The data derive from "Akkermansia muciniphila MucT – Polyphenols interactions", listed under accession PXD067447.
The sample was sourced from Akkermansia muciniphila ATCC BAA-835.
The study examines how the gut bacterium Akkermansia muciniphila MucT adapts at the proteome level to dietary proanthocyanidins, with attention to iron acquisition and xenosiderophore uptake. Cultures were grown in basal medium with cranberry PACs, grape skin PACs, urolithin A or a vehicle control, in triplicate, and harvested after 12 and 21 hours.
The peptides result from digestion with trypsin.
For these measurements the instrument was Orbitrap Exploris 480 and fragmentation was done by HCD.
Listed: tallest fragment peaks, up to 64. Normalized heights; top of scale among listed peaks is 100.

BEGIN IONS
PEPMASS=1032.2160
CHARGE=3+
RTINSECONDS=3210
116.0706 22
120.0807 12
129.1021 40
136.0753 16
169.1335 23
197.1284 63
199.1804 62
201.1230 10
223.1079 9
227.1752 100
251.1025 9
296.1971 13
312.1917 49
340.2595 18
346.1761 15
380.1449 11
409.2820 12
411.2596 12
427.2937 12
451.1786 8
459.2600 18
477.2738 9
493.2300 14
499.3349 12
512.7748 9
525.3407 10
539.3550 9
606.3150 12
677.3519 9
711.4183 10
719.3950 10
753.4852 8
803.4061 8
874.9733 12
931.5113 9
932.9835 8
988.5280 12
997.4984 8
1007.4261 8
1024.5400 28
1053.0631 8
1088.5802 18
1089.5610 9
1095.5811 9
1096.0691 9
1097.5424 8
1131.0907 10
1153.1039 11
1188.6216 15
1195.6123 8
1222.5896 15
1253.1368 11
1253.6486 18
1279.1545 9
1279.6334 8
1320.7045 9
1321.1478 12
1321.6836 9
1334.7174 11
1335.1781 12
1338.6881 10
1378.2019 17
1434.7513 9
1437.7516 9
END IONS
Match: ILLSYEAEAENISTDDVIDHILTKVPVP, 99%
Modified residues: none
Intensity explained: 60%
Backbone bonds with an ion: 16 of 27
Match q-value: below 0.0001
Taxon: Akkermansia muciniphila
Neutral mass: 3093.626 Da
Order taken from the database: S13-I21, L22-T23, P26-V27
Fragment assignments:
| m/z | ion |
|---|---|
| 116.07 | y1 |
| 136.08 | immonium Y |
| 197.13 | y2-H2O |
| 199.18 | a2 |
| 201.12 | internal-LS |
| 223.11 | internal-SY-CO |
| 227.18 | b2 |
| 251.10 | internal-SY |
| 296.20 | internal-VPV |
| 312.19 | y3 |
| 340.26 | b3 |
| 380.14 | internal-SYE |
| 409.28 | b4-H2O |
| 411.26 | y4 |
| 427.29 | b4 |
| 451.18 | internal-SYEA |
| 477.27 | internal-LLSY |
| 493.23 | internal-LSYE |
| 539.36 | y5 |
| 719.40 | b6 |
| 753.49 | y7 |
| 874.97 | y16++ |
| 931.51 | y17++ |
| 988.53 | y18++ |
| 1053.06 | y19++ |
| 1088.58 | y20++ |
| 1153.10 | y21++ |
| 1188.62 | y22++ |
| 1253.14 | y23++ |
| 1253.65 | y23++ isotope |
| 1378.20 | y25++ |